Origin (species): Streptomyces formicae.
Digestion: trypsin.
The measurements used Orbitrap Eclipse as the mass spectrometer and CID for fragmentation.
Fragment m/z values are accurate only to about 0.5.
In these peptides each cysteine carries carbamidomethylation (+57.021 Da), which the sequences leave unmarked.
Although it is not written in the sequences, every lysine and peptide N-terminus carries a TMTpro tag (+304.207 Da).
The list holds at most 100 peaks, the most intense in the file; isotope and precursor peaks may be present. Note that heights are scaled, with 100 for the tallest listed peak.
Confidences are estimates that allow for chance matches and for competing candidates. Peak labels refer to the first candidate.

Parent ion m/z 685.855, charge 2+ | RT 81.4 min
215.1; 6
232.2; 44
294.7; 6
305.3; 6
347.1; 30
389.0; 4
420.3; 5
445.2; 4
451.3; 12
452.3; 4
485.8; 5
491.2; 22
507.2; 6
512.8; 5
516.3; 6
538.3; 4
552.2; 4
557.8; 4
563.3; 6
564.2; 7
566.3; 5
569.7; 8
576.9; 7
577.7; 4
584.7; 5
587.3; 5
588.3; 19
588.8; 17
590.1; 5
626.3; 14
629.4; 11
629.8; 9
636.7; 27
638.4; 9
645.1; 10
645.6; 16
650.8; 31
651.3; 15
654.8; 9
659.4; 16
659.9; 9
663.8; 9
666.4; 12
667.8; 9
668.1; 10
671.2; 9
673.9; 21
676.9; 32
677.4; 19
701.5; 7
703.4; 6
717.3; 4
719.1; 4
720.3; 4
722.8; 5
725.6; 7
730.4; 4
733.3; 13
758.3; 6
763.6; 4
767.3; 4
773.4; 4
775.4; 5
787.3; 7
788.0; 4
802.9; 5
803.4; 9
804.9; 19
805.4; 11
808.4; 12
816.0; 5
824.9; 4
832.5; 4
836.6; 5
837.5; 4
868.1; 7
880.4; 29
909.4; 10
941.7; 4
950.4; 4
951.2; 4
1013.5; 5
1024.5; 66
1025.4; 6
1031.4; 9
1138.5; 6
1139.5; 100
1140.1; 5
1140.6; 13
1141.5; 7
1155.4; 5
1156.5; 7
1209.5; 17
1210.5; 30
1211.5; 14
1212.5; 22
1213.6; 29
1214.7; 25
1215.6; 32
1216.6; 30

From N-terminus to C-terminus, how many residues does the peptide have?
Its length is 9 residues.

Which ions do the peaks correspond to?
y2 (232.2), y3 (347.1), y5 (563.3), y7 (733.3), y8 (880.4), b1 (491.2), b2 (638.4), b4 (808.4), b5 (909.4), b6 (1024.5), b7 (1139.5), y2-NH3 (215.1), y4-NH3 (445.2), precursor-H2O++ (676.9), b6 M+1 (1025.4)

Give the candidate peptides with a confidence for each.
{"WFGLTDDGR": 0.98}

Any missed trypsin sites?
It has none.

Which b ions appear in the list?
b1, b2, b4, b5, b6 and b7.

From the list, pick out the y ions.
y2, y3, y5, y7 and y8.

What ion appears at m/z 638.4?
m/z 638.4 is b2: the first 2 residues (WF), charge 1+.